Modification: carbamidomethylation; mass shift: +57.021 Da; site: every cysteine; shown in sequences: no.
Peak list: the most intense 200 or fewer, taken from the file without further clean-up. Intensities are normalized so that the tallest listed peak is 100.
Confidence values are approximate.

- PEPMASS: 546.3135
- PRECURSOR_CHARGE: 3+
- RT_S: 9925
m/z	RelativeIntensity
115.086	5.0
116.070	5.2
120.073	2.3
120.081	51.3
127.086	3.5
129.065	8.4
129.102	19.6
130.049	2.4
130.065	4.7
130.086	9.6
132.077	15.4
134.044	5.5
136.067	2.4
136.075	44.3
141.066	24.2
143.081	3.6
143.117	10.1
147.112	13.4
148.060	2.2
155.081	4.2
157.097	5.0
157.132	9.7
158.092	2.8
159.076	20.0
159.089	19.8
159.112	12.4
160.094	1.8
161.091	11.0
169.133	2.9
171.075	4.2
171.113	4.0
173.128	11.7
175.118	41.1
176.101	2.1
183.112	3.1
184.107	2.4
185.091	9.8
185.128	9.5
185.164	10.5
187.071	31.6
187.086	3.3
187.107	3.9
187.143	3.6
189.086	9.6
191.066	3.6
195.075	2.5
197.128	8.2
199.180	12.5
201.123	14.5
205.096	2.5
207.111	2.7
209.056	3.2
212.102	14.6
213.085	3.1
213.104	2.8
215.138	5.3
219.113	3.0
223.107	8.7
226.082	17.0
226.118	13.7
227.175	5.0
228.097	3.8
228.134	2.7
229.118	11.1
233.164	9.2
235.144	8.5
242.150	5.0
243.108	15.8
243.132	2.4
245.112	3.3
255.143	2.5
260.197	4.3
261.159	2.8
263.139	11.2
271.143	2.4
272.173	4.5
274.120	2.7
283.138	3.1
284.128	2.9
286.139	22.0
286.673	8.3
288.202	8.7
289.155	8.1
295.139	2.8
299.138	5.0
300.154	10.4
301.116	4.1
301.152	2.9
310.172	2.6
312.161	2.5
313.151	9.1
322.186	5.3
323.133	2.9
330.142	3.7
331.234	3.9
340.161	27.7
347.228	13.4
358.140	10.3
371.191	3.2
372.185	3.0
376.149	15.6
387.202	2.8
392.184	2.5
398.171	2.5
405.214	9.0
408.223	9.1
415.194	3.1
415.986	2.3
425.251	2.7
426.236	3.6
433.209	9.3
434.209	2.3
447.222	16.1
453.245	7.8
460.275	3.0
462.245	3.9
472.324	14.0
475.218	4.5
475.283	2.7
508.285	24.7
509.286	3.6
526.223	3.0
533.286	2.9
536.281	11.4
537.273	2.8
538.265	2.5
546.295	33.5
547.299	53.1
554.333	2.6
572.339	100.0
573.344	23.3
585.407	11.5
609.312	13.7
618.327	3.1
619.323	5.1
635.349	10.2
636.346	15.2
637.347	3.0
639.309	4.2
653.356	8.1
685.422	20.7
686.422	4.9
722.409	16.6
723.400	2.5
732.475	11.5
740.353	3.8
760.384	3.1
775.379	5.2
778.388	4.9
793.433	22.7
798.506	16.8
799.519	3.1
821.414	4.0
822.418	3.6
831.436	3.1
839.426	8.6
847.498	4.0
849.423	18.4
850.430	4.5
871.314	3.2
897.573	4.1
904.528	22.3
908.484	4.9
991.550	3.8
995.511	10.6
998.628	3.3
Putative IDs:
1. ADPNQLTVILPQSLK 0.99
Modified residues: none | Molecular formula: C73H125N19O23 | Monoisotopic mass: 1635.9196 Da | Error: -0.5 ppm | Explained intensity: 26% | Bond coverage: 13 of 14 | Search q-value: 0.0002 | Stretches of unproven order: A1-D2
Explained peaks: y1-H2O 129.10; y1-NH3 130.09; y1 147.11; a2 159.08; b2 187.07; y2 260.20; b3 284.13; y5^2 286.67; int. PQS-H2O 295.14; int. PQS 313.15; int. PNQ 340.16; y3 347.23; b4 398.17; int. LPQS 426.24; int. PNQL 453.25; y4 475.28; b5 526.22; y5-H2O 554.33; y5 572.34; y5 13C 573.34; b6 639.31; int. PNQLTV 653.36; y6 685.42; y6 13C 686.42; b7 740.35; y7 798.51; b8-H2O 821.41; b8-H2O 13C 822.42; b8 839.43; y8 897.57; y9 998.63

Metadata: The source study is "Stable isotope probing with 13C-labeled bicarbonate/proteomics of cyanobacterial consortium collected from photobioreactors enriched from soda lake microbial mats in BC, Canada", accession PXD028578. Species sampled: Phormidium sp. OSCR. Stable isotope probing with 13C-bicarbonate combined with metaproteomics was used to follow carbon transfer from the cyanobacterium Candidatus Phormidium alkaliphilum to heterotrophic members of an alkaliphilic soda-lake consortium. Cultures from a stirred photobioreactor received 2% 13C bicarbonate under a 16:8 h light:dark cycle. Samples were taken initially and at the end of each day and night over two days. Digest: trypsin. MS instrument: Q Exactive | fragmentation: HCD.